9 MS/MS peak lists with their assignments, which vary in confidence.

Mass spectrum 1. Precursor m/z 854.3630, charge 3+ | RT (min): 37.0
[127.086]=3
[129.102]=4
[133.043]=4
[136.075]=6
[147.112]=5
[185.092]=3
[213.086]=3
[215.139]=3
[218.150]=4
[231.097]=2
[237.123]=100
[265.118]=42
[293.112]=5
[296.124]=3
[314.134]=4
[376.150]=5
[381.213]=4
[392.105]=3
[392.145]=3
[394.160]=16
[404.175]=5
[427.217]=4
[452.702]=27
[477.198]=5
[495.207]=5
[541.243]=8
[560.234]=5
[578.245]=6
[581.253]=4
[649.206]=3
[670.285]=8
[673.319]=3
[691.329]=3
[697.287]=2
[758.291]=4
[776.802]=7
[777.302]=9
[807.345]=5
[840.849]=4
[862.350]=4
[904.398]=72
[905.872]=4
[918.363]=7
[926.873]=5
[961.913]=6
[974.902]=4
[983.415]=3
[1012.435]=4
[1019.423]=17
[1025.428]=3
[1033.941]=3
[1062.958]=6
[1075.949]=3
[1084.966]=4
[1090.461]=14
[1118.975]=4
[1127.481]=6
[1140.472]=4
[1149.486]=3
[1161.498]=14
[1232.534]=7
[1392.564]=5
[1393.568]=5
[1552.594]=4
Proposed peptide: TYETTLEK(+43.01)C(+57.02)C(+57.02)AAADPHEC(+57.02)YAK, secure
Annotated peaks:
[127.086]=3 [unassigned]
[129.102]=4 [y1-H2O]
[133.043]=4 [imm(C(cam))]
[136.075]=6 [imm(Y)]
[147.112]=5 [y1]
[185.092]=3 [int(DP-CO)]
[213.086]=3 [int(DP)]
[215.139]=3 [int(TL)]
[218.150]=4 [y2]
[231.097]=2 [int(ET)]
[237.123]=100 [a2]
[265.118]=42 [b2]
[293.112]=5 [int(YE)]
[296.124]=3 [unassigned]
[314.134]=4 [unassigned]
[376.150]=5 [b3-H2O]
[381.213]=4 [y3]
[392.105]=3 [int(C(+57.02)C(+57.02)A)]
[392.145]=3 [unassigned]
[394.160]=16 [b3]
[404.175]=5 [y6^2]
[427.217]=4 [unassigned]
[452.702]=27 [y7^2]
[477.198]=5 [b4-H2O]
[495.207]=5 [b4]
[541.243]=8 [y4]
[560.234]=5 [unassigned]
[578.245]=6 [b5-H2O]
[581.253]=4 [y10^2]
[649.206]=3 [unassigned]
[670.285]=8 [y5]
[673.319]=3 [unassigned]
[691.329]=3 [b6-H2O]
[697.287]=2 [unassigned]
[758.291]=4 [int(PHEC(+57.02)YA)]
[776.802]=7 [y13^2]
[777.302]=9 [y13^2 M+1]
[807.345]=5 [y6]
[840.849]=4 [unassigned]
[862.350]=4 [y14^2]
[904.398]=72 [y7]
[905.872]=4 [unassigned]
[918.363]=7 [y15-NH3^2]
[926.873]=5 [y15^2]
[961.913]=6 [unassigned]
[974.902]=4 [y16-NH3^2]
[983.415]=3 [y16^2]
[1012.435]=4 [unassigned]
[1019.423]=17 [y8]
[1025.428]=3 [y17-NH3^2]
[1033.941]=3 [y17^2]
[1062.958]=6 [unassigned]
[1075.949]=3 [y18-NH3^2]
[1084.966]=4 [unassigned]
[1090.461]=14 [y9]
[1118.975]=4 [unassigned]
[1127.481]=6 [unassigned]
[1140.472]=4 [y19-NH3^2]
[1149.486]=3 [unassigned]
[1161.498]=14 [y10]
[1232.534]=7 [y11]
[1392.564]=5 [y12]
[1393.568]=5 [y12 M+1]
[1552.594]=4 [y13]

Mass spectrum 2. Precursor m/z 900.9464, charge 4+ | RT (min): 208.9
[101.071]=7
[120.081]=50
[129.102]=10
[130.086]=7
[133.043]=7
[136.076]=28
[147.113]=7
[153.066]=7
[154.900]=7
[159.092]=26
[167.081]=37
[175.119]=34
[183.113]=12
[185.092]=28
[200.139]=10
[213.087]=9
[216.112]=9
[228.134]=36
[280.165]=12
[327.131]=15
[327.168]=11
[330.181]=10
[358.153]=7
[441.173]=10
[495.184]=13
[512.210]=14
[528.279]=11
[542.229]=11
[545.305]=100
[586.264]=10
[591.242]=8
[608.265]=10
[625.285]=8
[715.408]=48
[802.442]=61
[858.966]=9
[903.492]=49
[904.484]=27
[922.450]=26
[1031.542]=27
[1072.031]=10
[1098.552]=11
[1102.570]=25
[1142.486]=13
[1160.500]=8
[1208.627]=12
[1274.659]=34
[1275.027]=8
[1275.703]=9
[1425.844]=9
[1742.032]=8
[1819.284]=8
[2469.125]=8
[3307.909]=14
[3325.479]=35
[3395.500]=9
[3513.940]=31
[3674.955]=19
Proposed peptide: LGC(+57.02)SPAN(+0.98)GNSTVPSLPDNNALFVTAAQTSGLPSSVR, uncertain; or LGC(+57.02)SPANGN(+0.98)STVPSLPDNNALFVTAAQTSGLPSSVR, outside chance; or LGC(+57.02)SPANGNSTVPSLPDNN(+0.98)ALFVTAAQTSGLPSSVR, outside chance; or LGC(+57.02)SPANGNSTVPSLPDN(+0.98)NALFVTAAQTSGLPSSVR, outside chance
Annotated peaks (best match):
[101.071]=7 [imm(Q)]
[120.081]=50 [imm(F)]
[129.102]=10 [unassigned]
[130.086]=7 [unassigned]
[133.043]=7 [imm(C(cam))]
[136.076]=28 [unassigned]
[147.113]=7 [unassigned]
[153.066]=7 [unassigned]
[154.900]=7 [unassigned]
[159.092]=26 [unassigned]
[167.081]=37 [int(SP-H2O)]
[175.119]=34 [y1]
[183.113]=12 [unassigned]
[185.092]=28 [int(SP)]
[200.139]=10 [unassigned]
[213.087]=9 [int(PD)]
[216.112]=9 [y4-NH3^2]
[228.134]=36 [unassigned]
[280.165]=12 [unassigned]
[327.131]=15 [int(PDN)]
[327.168]=11 [unassigned]
[330.181]=10 [unassigned]
[358.153]=7 [unassigned]
[441.173]=10 [int(PDNN)]
[495.184]=13 [unassigned]
[512.210]=14 [int(PDNNA)]
[528.279]=11 [y5-NH3]
[542.229]=11 [unassigned]
[545.305]=100 [y5]
[586.264]=10 [b6]
[591.242]=8 [unassigned]
[608.265]=10 [unassigned]
[625.285]=8 [unassigned]
[715.408]=48 [y7]
[802.442]=61 [y8]
[858.966]=9 [unassigned]
[903.492]=49 [y9]
[904.484]=27 [unassigned]
[922.450]=26 [unassigned]
[1031.542]=27 [y10]
[1072.031]=10 [unassigned]
[1098.552]=11 [unassigned]
[1102.570]=25 [y11]
[1142.486]=13 [b12-NH3]
[1160.500]=8 [unassigned]
[1208.627]=12 [unassigned]
[1274.659]=34 [y13]
[1275.027]=8 [unassigned]
[1275.703]=9 [unassigned]
[1425.844]=9 [unassigned]
[1742.032]=8 [unassigned]
[1819.284]=8 [unassigned]
[2469.125]=8 [unassigned]
[3307.909]=14 [unassigned]
[3325.479]=35 [unassigned]
[3395.500]=9 [unassigned]
[3513.940]=31 [unassigned]
[3674.955]=19 [unassigned]

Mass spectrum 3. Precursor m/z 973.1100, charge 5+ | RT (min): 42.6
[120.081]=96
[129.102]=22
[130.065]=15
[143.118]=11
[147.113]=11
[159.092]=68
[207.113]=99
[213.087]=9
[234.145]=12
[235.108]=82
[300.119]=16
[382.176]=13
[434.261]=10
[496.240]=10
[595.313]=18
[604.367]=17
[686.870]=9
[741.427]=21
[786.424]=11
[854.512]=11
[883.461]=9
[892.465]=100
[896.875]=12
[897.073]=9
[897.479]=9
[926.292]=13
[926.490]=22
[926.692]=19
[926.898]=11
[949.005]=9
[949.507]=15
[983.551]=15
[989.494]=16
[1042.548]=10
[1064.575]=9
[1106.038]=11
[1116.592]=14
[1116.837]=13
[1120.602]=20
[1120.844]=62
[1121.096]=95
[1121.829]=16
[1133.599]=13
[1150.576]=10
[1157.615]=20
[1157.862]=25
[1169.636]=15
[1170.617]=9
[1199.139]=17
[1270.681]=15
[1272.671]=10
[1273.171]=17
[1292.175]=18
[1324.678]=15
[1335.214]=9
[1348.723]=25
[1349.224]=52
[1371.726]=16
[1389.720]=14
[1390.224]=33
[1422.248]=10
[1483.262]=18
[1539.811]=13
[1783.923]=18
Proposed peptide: SFFPEN(+0.98)WLWRVETVDRFQILTLWLPDSLTTWEIHGLSLSK, favoured; or SFFPENWLWRVETVDRFQ(+0.98)ILTLWLPDSLTTWEIHGLSLSK, outside chance
Annotated peaks (best match):
[120.081]=96 [imm(F)]
[129.102]=22 [y1-H2O]
[130.065]=15 [unassigned]
[143.118]=11 [unassigned]
[147.113]=11 [y1]
[159.092]=68 [imm(W)]
[207.113]=99 [a2]
[213.087]=9 [int(PD)]
[234.145]=12 [y2]
[235.108]=82 [b2]
[300.119]=16 [int(PDS)]
[382.176]=13 [b3]
[434.261]=10 [y4]
[496.240]=10 [unassigned]
[595.313]=18 [y16^3]
[604.367]=17 [y6]
[686.870]=9 [unassigned]
[741.427]=21 [y7]
[786.424]=11 [y14^2]
[854.512]=11 [y8]
[883.461]=9 [y16-H2O^2]
[892.465]=100 [y16^2]
[896.875]=12 [y37^5]
[897.073]=9 [y37^5 M+1]
[897.479]=9 [unassigned]
[926.292]=13 [y38^5]
[926.490]=22 [y38^5 M+1]
[926.692]=19 [y38^5 M+2]
[926.898]=11 [y38^5 M+3]
[949.005]=9 [y17^2]
[949.507]=15 [y17^2 M+1]
[983.551]=15 [y9]
[989.494]=16 [unassigned]
[1042.548]=10 [unassigned]
[1064.575]=9 [unassigned]
[1106.038]=11 [b17^2]
[1116.592]=14 [unassigned]
[1116.837]=13 [unassigned]
[1120.602]=20 [unassigned]
[1120.844]=62 [unassigned]
[1121.096]=95 [unassigned]
[1121.829]=16 [unassigned]
[1133.599]=13 [y29^3]
[1150.576]=10 [unassigned]
[1157.615]=20 [unassigned]
[1157.862]=25 [unassigned]
[1169.636]=15 [y10]
[1170.617]=9 [unassigned]
[1199.139]=17 [unassigned]
[1270.681]=15 [y11]
[1272.671]=10 [unassigned]
[1273.171]=17 [unassigned]
[1292.175]=18 [unassigned]
[1324.678]=15 [b21-H2O^2]
[1335.214]=9 [unassigned]
[1348.723]=25 [unassigned]
[1349.224]=52 [unassigned]
[1371.726]=16 [y12]
[1389.720]=14 [unassigned]
[1390.224]=33 [b22^2]
[1422.248]=10 [unassigned]
[1483.262]=18 [b23^2]
[1539.811]=13 [b24^2]
[1783.923]=18 [y16]

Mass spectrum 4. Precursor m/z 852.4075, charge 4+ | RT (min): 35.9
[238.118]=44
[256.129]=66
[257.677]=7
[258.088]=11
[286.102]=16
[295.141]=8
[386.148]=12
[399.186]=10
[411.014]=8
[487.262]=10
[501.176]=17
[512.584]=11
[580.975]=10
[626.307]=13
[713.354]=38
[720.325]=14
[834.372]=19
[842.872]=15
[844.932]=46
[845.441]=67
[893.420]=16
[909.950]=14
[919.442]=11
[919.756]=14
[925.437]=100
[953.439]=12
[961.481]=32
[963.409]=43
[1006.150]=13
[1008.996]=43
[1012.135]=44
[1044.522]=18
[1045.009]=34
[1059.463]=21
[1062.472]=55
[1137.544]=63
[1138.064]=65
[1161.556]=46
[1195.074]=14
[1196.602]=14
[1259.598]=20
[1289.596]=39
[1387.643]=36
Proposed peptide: ATTVTGTPC(+57.02)QDWAAQEPHRHSIFTPETNPR isolated at M+1, probable
Annotated peaks:
[238.118]=44 [unassigned]
[256.129]=66 [b3-H2O]
[257.677]=7 [unassigned]
[258.088]=11 [unassigned]
[286.102]=16 [unassigned]
[295.141]=8 [unassigned]
[386.148]=12 [int(PC(+57.02)Q)]
[399.186]=10 [y7-NH3^2]
[411.014]=8 [unassigned]
[487.262]=10 [y4]
[501.176]=17 [int(PC(+57.02)QD)]
[512.584]=11 [unassigned]
[580.975]=10 [unassigned]
[626.307]=13 [unassigned]
[713.354]=38 [y6]
[720.325]=14 [unassigned]
[834.372]=19 [unassigned]
[842.872]=15 [unassigned]
[844.932]=46 [y14^2]
[845.441]=67 [y14^2 M+1]
[893.420]=16 [unassigned]
[909.950]=14 [unassigned]
[919.442]=11 [unassigned]
[919.756]=14 [unassigned]
[925.437]=100 [y23^3]
[953.439]=12 [unassigned]
[961.481]=32 [y8]
[963.409]=43 [unassigned]
[1006.150]=13 [unassigned]
[1008.996]=43 [y17^2]
[1012.135]=44 [unassigned]
[1044.522]=18 [y18^2]
[1045.009]=34 [unassigned]
[1059.463]=21 [unassigned]
[1062.472]=55 [unassigned]
[1137.544]=63 [y19^2]
[1138.064]=65 [unassigned]
[1161.556]=46 [unassigned]
[1195.074]=14 [y20^2]
[1196.602]=14 [unassigned]
[1259.598]=20 [unassigned]
[1289.596]=39 [unassigned]
[1387.643]=36 [y23^2]

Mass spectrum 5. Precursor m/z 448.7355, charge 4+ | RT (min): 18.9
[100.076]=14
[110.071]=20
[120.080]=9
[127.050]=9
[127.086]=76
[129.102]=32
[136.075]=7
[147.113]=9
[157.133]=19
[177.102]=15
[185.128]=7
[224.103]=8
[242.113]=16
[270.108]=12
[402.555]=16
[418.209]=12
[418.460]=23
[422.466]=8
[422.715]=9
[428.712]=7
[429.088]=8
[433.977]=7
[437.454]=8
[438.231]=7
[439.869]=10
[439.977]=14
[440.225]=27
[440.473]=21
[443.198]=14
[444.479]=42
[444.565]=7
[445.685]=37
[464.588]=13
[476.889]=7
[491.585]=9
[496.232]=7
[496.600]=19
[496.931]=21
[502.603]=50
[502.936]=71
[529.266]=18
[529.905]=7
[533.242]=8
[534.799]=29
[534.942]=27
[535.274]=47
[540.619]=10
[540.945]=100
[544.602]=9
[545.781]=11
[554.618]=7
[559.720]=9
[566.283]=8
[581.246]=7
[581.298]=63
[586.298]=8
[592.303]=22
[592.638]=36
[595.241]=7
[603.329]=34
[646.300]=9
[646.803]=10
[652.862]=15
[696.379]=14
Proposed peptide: (+43.01)-KDNSVHWERPQKPK, probable
Annotated peaks:
[100.076]=14 [unassigned]
[110.071]=20 [imm(H)]
[120.080]=9 [unassigned]
[127.050]=9 [unassigned]
[127.086]=76 [unassigned]
[129.102]=32 [y1-H2O]
[136.075]=7 [unassigned]
[147.113]=9 [y1]
[157.133]=19 [unassigned]
[177.102]=15 [unassigned]
[185.128]=7 [unassigned]
[224.103]=8 [unassigned]
[242.113]=16 [b6^3]
[270.108]=12 [b2-NH3]
[402.555]=16 [y9^3]
[418.209]=12 [unassigned]
[418.460]=23 [unassigned]
[422.466]=8 [unassigned]
[422.715]=9 [unassigned]
[428.712]=7 [unassigned]
[429.088]=8 [unassigned]
[433.977]=7 [unassigned]
[437.454]=8 [unassigned]
[438.231]=7 [unassigned]
[439.869]=10 [unassigned]
[439.977]=14 [unassigned]
[440.225]=27 [unassigned]
[440.473]=21 [unassigned]
[443.198]=14 [unassigned]
[444.479]=42 [precursor-NH3^4]
[444.565]=7 [unassigned]
[445.685]=37 [unassigned]
[464.588]=13 [y11^3]
[476.889]=7 [unassigned]
[491.585]=9 [unassigned]
[496.232]=7 [unassigned]
[496.600]=19 [unassigned]
[496.931]=21 [unassigned]
[502.603]=50 [y12^3]
[502.936]=71 [y12^3 M+1]
[529.266]=18 [unassigned]
[529.905]=7 [unassigned]
[533.242]=8 [unassigned]
[534.799]=29 [y8^2]
[534.942]=27 [unassigned]
[535.274]=47 [unassigned]
[540.619]=10 [unassigned]
[540.945]=100 [y13^3]
[544.602]=9 [unassigned]
[545.781]=11 [unassigned]
[554.618]=7 [unassigned]
[559.720]=9 [unassigned]
[566.283]=8 [unassigned]
[581.246]=7 [unassigned]
[581.298]=63 [unassigned]
[586.298]=8 [unassigned]
[592.303]=22 [unassigned]
[592.638]=36 [unassigned]
[595.241]=7 [unassigned]
[603.329]=34 [y9^2]
[646.300]=9 [unassigned]
[646.803]=10 [b10^2]
[652.862]=15 [y10^2]
[696.379]=14 [y11^2]

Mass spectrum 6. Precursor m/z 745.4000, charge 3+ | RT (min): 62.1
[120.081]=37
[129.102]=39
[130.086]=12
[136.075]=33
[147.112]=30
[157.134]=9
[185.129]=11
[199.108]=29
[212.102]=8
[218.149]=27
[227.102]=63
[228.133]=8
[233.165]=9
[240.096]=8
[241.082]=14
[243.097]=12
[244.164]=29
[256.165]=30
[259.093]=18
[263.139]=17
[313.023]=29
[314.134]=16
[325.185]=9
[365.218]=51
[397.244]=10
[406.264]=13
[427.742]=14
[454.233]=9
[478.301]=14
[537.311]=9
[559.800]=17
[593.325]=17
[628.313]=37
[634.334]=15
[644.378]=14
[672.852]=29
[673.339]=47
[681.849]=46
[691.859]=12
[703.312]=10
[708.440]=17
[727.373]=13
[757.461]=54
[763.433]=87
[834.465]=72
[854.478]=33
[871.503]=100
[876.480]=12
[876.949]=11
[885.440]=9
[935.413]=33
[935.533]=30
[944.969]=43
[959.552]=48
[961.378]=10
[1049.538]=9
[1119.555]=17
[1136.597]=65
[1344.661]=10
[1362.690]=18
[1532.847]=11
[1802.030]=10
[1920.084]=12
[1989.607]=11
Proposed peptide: YPKLAALNPESNTAGLDIFAK isolated at M+1, probable
Annotated peaks:
[120.081]=37 [imm(F)]
[129.102]=39 [y1-H2O]
[130.086]=12 [y1-NH3]
[136.075]=33 [imm(Y)]
[147.112]=30 [y1]
[157.134]=9 [int(LA-CO)]
[185.129]=11 [int(LA)]
[199.108]=29 [int(PE-CO)]
[212.102]=8 [int(NP)]
[218.149]=27 [y2]
[227.102]=63 [int(PE)]
[228.133]=8 [int(LN)]
[233.165]=9 [unassigned]
[240.096]=8 [unassigned]
[241.082]=14 [unassigned]
[243.097]=12 [unassigned]
[244.164]=29 [unassigned]
[256.165]=30 [int(LAA)]
[259.093]=18 [unassigned]
[263.139]=17 [unassigned]
[313.023]=29 [unassigned]
[314.134]=16 [int(PES)]
[325.185]=9 [int(LNP)]
[365.218]=51 [y3]
[397.244]=10 [unassigned]
[406.264]=13 [unassigned]
[427.742]=14 [b8-NH3^2]
[454.233]=9 [int(LNPE)]
[478.301]=14 [y4]
[537.311]=9 [unassigned]
[559.800]=17 [y11-H2O^2]
[593.325]=17 [y5]
[628.313]=37 [unassigned]
[634.334]=15 [unassigned]
[644.378]=14 [b6]
[672.852]=29 [unassigned]
[673.339]=47 [y13-NH3^2]
[681.849]=46 [y13^2]
[691.859]=12 [unassigned]
[703.312]=10 [unassigned]
[708.440]=17 [unassigned]
[727.373]=13 [b14-NH3^2]
[757.461]=54 [b7]
[763.433]=87 [y7]
[834.465]=72 [y8]
[854.478]=33 [b8-NH3]
[871.503]=100 [b8]
[876.480]=12 [unassigned]
[876.949]=11 [unassigned]
[885.440]=9 [unassigned]
[935.413]=33 [unassigned]
[935.533]=30 [unassigned]
[944.969]=43 [unassigned]
[959.552]=48 [unassigned]
[961.378]=10 [unassigned]
[1049.538]=9 [unassigned]
[1119.555]=17 [y11-NH3]
[1136.597]=65 [y11]
[1344.661]=10 [unassigned]
[1362.690]=18 [y13]
[1532.847]=11 [unassigned]
[1802.030]=10 [unassigned]
[1920.084]=12 [unassigned]
[1989.607]=11 [unassigned]

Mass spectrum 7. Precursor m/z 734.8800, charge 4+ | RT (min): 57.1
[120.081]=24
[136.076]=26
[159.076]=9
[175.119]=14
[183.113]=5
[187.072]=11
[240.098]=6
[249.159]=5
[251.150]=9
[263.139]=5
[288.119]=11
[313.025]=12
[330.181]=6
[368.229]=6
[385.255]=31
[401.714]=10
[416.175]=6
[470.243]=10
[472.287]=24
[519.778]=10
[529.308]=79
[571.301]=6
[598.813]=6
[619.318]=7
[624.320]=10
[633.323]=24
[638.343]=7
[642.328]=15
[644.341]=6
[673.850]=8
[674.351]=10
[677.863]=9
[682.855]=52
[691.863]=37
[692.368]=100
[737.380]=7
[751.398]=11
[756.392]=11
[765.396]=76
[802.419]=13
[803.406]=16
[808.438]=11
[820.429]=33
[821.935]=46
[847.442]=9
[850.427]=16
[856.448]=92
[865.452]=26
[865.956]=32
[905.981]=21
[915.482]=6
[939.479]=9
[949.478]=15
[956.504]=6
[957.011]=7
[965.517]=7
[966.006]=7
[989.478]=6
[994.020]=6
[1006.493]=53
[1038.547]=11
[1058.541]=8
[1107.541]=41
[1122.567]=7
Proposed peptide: EAAVRFQHVGTSVFLSVTGEQYGSPIR isolated at M+1, probable
Annotated peaks:
[120.081]=24 [imm(F)]
[136.076]=26 [imm(Y)]
[159.076]=9 [int(GT)]
[175.119]=14 [y1]
[183.113]=5 [unassigned]
[187.072]=11 [int(GE)]
[240.098]=6 [unassigned]
[249.159]=5 [unassigned]
[251.150]=9 [unassigned]
[263.139]=5 [unassigned]
[288.119]=11 [int(TGE)]
[313.025]=12 [unassigned]
[330.181]=6 [unassigned]
[368.229]=6 [y3-NH3]
[385.255]=31 [y3]
[401.714]=10 [b7^2]
[416.175]=6 [int(TGEQ)]
[470.243]=10 [b8^2]
[472.287]=24 [y4]
[519.778]=10 [b9^2]
[529.308]=79 [y5]
[571.301]=6 [unassigned]
[598.813]=6 [b11^2]
[619.318]=7 [unassigned]
[624.320]=10 [unassigned]
[633.323]=24 [b12-H2O^2]
[638.343]=7 [unassigned]
[642.328]=15 [b12^2]
[644.341]=6 [unassigned]
[673.850]=8 [unassigned]
[674.351]=10 [unassigned]
[677.863]=9 [unassigned]
[682.855]=52 [b13-H2O^2]
[691.863]=37 [b13^2]
[692.368]=100 [y6]
[737.380]=7 [unassigned]
[751.398]=11 [unassigned]
[756.392]=11 [b14-H2O^2]
[765.396]=76 [b14^2]
[802.419]=13 [b7]
[803.406]=16 [y7-NH3]
[808.438]=11 [unassigned]
[820.429]=33 [y7]
[821.935]=46 [b15^2]
[847.442]=9 [unassigned]
[850.427]=16 [unassigned]
[856.448]=92 [b16-H2O^2]
[865.452]=26 [b16^2]
[865.956]=32 [b16^2 M+1]
[905.981]=21 [b17-H2O^2]
[915.482]=6 [unassigned]
[939.479]=9 [b8]
[949.478]=15 [y8]
[956.504]=6 [b18-H2O^2]
[957.011]=7 [b18-H2O^2 M+1]
[965.517]=7 [b18^2]
[966.006]=7 [unassigned]
[989.478]=6 [unassigned]
[994.020]=6 [b19^2]
[1006.493]=53 [y9]
[1038.547]=11 [b9]
[1058.541]=8 [b20^2]
[1107.541]=41 [y10]
[1122.567]=7 [b21^2]

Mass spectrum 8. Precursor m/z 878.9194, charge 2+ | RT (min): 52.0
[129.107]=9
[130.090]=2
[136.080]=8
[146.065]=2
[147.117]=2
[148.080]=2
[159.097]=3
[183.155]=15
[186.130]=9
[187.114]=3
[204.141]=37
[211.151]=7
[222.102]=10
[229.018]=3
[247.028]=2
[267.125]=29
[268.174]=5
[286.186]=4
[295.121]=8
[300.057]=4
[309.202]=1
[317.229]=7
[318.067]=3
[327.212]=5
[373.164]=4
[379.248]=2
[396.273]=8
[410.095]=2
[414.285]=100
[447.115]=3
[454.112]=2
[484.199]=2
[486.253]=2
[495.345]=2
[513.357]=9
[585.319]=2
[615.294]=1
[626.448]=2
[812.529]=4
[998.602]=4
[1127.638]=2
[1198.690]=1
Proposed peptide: MHC(+57.02)SAEGEWLVPIGK(+43.01), uncertain
Annotated peaks: no ion series assigned

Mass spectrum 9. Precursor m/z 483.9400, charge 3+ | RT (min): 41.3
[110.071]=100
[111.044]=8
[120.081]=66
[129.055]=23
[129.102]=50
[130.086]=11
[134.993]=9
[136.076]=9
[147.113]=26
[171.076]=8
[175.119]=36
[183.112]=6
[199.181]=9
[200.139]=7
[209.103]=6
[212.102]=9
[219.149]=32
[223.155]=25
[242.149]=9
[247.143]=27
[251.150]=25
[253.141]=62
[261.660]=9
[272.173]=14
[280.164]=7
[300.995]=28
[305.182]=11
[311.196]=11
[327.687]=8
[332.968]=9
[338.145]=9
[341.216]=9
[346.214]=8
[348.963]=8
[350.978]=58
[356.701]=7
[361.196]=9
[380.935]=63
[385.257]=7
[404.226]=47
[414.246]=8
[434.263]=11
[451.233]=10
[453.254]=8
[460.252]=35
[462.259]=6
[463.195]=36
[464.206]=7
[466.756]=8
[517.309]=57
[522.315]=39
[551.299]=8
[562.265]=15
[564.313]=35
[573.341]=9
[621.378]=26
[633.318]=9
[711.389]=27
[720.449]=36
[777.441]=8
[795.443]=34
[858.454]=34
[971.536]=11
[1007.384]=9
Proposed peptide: HLQVIFGHLAASR isolated at M+1, probable
Annotated peaks:
[110.071]=100 [imm(H)]
[111.044]=8 [unassigned]
[120.081]=66 [imm(F)]
[129.055]=23 [unassigned]
[129.102]=50 [unassigned]
[130.086]=11 [unassigned]
[134.993]=9 [unassigned]
[136.076]=9 [unassigned]
[147.113]=26 [unassigned]
[171.076]=8 [unassigned]
[175.119]=36 [y1]
[183.112]=6 [unassigned]
[199.181]=9 [unassigned]
[200.139]=7 [unassigned]
[209.103]=6 [unassigned]
[212.102]=9 [unassigned]
[219.149]=32 [unassigned]
[223.155]=25 [a2]
[242.149]=9 [unassigned]
[247.143]=27 [unassigned]
[251.150]=25 [b2]
[253.141]=62 [unassigned]
[261.660]=9 [unassigned]
[272.173]=14 [unassigned]
[280.164]=7 [unassigned]
[300.995]=28 [unassigned]
[305.182]=11 [unassigned]
[311.196]=11 [unassigned]
[327.687]=8 [y6^2]
[332.968]=9 [unassigned]
[338.145]=9 [unassigned]
[341.216]=9 [int(LQV)]
[346.214]=8 [unassigned]
[348.963]=8 [unassigned]
[350.978]=58 [unassigned]
[356.701]=7 [unassigned]
[361.196]=9 [b3-H2O]
[380.935]=63 [unassigned]
[385.257]=7 [unassigned]
[404.226]=47 [y4]
[414.246]=8 [unassigned]
[434.263]=11 [unassigned]
[451.233]=10 [unassigned]
[453.254]=8 [unassigned]
[460.252]=35 [unassigned]
[462.259]=6 [unassigned]
[463.195]=36 [unassigned]
[464.206]=7 [unassigned]
[466.756]=8 [b8^2]
[517.309]=57 [y5]
[522.315]=39 [unassigned]
[551.299]=8 [unassigned]
[562.265]=15 [unassigned]
[564.313]=35 [unassigned]
[573.341]=9 [b5-H2O]
[621.378]=26 [unassigned]
[633.318]=9 [unassigned]
[711.389]=27 [y7]
[720.449]=36 [unassigned]
[777.441]=8 [b7-H2O]
[795.443]=34 [b7]
[858.454]=34 [y8]
[971.536]=11 [y9]
[1007.384]=9 [unassigned]
Apparently also in the isolation window: VFVVHIPR (2+), giving 247.143: b2; 272.173: y2; 346.214: b3; 385.257: y3; 522.315: y4; 621.378: y5; 720.449: y6

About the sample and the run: In terms of species, the sample is from Homo sapiens. enzyme=trypsin. Ion dissociation was performed by HCD.